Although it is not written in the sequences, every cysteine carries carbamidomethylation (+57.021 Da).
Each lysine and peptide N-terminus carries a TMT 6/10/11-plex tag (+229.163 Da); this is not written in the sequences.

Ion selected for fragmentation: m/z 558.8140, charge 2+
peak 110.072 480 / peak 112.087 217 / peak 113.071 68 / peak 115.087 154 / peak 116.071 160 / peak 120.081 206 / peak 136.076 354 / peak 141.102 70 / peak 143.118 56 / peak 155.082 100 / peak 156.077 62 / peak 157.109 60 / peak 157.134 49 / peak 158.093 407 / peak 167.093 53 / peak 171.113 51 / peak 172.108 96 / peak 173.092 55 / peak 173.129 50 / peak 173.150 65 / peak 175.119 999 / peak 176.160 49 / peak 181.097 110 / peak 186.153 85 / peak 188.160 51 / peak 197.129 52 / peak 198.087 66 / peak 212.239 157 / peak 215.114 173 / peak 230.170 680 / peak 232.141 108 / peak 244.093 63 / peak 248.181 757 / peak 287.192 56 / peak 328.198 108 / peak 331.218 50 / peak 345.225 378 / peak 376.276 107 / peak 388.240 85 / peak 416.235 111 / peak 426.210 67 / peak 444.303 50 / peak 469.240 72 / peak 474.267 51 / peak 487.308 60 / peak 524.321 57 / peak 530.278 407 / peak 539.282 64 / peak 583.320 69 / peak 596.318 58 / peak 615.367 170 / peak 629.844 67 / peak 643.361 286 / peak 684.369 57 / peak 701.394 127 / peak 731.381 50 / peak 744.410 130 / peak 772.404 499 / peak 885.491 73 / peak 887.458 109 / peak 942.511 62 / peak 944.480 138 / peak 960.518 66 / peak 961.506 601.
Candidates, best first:
1) GQ(+0.98)NLELGR | 0.99
Monoisotopic mass: 1115.6138 Da
Precursor mass error: -0.3 ppm
Intensity explained: 50%
Backbone bonds with an ion: 7 of 7
Peak labels:
peak 110.072 480 n/a / peak 112.087 217 imm. R-NH3 / peak 113.071 68 n/a / peak 115.087 154 n/a / peak 116.071 160 n/a / peak 120.081 206 n/a / peak 136.076 354 n/a / peak 141.102 70 n/a / peak 143.118 56 n/a / peak 155.082 100 n/a / peak 156.077 62 n/a / peak 157.109 60 y1-H2O / peak 157.134 49 n/a / peak 158.093 407 y1-NH3 / peak 167.093 53 n/a / peak 171.113 51 n/a / peak 172.108 96 n/a / peak 173.092 55 n/a / peak 173.129 50 n/a / peak 173.150 65 n/a / peak 175.119 999 y1 / peak 176.160 49 n/a / peak 181.097 110 n/a / peak 186.153 85 n/a / peak 188.160 51 n/a / peak 197.129 52 n/a / peak 198.087 66 n/a / peak 212.239 157 n/a / peak 215.114 173 y2-NH3 / peak 230.170 680 intact tag / peak 232.141 108 y2 / peak 244.093 63 n/a / peak 248.181 757 n/a / peak 287.192 56 b1 / peak 328.198 108 y3-NH3 / peak 331.218 50 n/a / peak 345.225 378 y3 / peak 376.276 107 n/a / peak 388.240 85 a2 / peak 416.235 111 b2 / peak 426.210 67 n/a / peak 444.303 50 n/a / peak 469.240 72 n/a / peak 474.267 51 y4 / peak 487.308 60 n/a / peak 524.321 57 n/a / peak 530.278 407 b3 / peak 539.282 64 n/a / peak 583.320 69 n/a / peak 596.318 58 n/a / peak 615.367 170 a4 / peak 629.844 67 n/a / peak 643.361 286 b4 / peak 684.369 57 y6-NH3 / peak 701.394 127 y6 / peak 731.381 50 n/a / peak 744.410 130 a5 / peak 772.404 499 b5 / peak 885.491 73 b6 / peak 887.458 109 n/a / peak 942.511 62 b7 / peak 944.480 138 n/a / peak 960.518 66 n/a / peak 961.506 601 n/a.

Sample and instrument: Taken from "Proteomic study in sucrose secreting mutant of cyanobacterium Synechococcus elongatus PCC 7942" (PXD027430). In terms of species, the sample is from Synechococcus elongatus PCC 7942 = FACHB-805. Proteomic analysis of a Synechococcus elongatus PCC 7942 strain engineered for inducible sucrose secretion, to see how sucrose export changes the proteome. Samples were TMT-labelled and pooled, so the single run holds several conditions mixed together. Recorded for this sample: strain: PCC 7942. The digest was prepared with trypsin. Tandem mass spectra were obtained on Q Exactive HF.